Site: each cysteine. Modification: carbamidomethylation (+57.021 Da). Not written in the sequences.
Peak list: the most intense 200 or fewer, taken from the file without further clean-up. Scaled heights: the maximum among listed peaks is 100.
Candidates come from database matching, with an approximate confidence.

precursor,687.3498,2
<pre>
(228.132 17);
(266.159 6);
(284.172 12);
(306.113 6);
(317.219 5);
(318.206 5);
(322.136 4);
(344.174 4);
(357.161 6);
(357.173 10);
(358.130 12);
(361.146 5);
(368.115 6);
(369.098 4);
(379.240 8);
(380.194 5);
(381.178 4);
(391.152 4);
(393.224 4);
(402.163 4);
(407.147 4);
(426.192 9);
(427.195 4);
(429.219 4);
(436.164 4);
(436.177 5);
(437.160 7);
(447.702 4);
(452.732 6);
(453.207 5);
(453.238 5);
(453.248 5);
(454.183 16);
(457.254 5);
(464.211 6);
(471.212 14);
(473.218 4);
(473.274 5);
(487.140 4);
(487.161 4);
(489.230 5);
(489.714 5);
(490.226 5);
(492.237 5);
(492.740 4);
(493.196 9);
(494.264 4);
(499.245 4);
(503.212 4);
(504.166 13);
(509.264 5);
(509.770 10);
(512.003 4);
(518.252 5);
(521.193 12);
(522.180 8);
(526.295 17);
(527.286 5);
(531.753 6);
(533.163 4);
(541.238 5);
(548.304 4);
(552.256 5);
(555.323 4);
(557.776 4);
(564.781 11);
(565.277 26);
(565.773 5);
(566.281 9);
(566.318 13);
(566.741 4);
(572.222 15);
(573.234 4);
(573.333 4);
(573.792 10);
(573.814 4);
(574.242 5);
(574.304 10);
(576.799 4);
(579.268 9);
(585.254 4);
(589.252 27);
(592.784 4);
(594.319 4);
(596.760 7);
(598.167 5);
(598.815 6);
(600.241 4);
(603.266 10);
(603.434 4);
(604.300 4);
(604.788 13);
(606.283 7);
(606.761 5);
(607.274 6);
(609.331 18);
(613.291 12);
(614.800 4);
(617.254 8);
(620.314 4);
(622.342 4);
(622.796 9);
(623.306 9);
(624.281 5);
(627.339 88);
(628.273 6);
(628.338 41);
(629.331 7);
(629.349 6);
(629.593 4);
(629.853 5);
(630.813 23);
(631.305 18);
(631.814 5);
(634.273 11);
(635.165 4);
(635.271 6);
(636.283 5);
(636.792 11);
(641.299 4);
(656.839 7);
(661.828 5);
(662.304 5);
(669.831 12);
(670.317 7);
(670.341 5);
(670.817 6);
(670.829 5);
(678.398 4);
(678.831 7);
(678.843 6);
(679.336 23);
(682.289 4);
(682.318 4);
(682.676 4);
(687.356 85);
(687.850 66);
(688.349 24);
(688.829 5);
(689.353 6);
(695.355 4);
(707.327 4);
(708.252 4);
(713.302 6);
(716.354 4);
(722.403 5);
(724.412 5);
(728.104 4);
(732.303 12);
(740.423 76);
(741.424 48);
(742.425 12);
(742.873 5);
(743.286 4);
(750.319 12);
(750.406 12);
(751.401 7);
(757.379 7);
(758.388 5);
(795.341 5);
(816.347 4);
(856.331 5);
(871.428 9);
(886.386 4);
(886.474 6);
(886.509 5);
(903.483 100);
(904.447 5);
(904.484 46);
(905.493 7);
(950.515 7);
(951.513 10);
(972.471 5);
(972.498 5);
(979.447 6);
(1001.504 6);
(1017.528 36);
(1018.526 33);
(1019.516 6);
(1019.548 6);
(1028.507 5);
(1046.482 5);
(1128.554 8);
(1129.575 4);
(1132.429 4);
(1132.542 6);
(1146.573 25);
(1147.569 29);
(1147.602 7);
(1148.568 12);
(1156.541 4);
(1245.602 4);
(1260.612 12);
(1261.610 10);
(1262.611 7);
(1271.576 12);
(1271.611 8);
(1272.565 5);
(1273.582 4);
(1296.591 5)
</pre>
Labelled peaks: y2 +HK 284.172, y4 +EL 526.295, y5 +T 627.339, y6 +L 740.423, y7 +Y 903.483, y8 +N 1017.528, y8++ 509.264, y9 +E 1146.573, y9++ 573.792, y10 +N 1260.612, y10++ 630.813, b2 +LN 228.132, b3 +E 357.173, b4 +N 471.212, b5 +Y 634.273, y2-H2O 266.159, y3-H2O 379.240, y5-H2O 609.331, y6-H2O 722.403, y7-NH3 886.474, y9-H2O 1128.554, y9-H2O++ 564.781, y9-NH3++ 565.277, b4-H2O 453.207, b4-NH3 454.183, b5-NH3 617.254, a5 606.283, precursor-NH3++ 678.843, int. NEN 358.130, int. NYLT 492.237, int. NENY 521.193, y5 M+1 628.338, b5 M+1 635.271, y6 M+1 741.424, y6 M+2 742.425, y7 M+1 904.484, y7 M+2 905.493, y8 M+1 1018.526, y9 M+1 1147.569, y9 M+2 1148.568, y10 M+1 1261.610, y10 M+2 1262.611
Potential peptides:
#1 LNENYLTELHK	almost certain, 99%
PTMs: none
Elemental formula: C61H96N16O20
Monoisotopic mass: 1372.6987 Da
Precursor error: -9.9 ppm
Share of listed intensity explained: 44%
Backbone bonds with an ion: 8 of 10
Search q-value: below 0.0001
Neutral mass: 1372.685 Da
Termini: one end was not made by the enzyme

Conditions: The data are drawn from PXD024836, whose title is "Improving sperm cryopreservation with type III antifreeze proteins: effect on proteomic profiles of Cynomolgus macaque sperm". Proteins were cut into peptides with trypsin. Instrument: timsTOF Pro.